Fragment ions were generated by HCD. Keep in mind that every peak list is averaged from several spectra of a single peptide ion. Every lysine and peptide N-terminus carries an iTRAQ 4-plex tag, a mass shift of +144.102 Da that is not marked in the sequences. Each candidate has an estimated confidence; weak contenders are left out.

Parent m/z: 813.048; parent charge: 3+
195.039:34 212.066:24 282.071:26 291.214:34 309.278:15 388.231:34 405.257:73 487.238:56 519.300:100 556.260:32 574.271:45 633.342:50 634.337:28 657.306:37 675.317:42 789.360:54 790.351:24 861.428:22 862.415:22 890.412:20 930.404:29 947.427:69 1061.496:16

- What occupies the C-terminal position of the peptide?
  Lysine (K)

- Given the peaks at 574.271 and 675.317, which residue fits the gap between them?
  That is a gap of 101.046, so it matches threonine (T) (residue mass 101.048).

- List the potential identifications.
  NNNSTNTGINNSSNNNNNNK
ID confidence: very strong

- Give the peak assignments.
  y1 291.214 | y2 405.257 | y3 519.300 | y4 633.342 | y6 861.428 | b3 487.238 | b4 574.271 | b5 675.317 | b6 789.360 | b7 890.412 | b8 947.427 | y2-17 388.231 | b4-18 556.260 | b5-18 657.306 | b8-17 930.404 | a7 862.415 | y4+i 634.337 | b6+i 790.351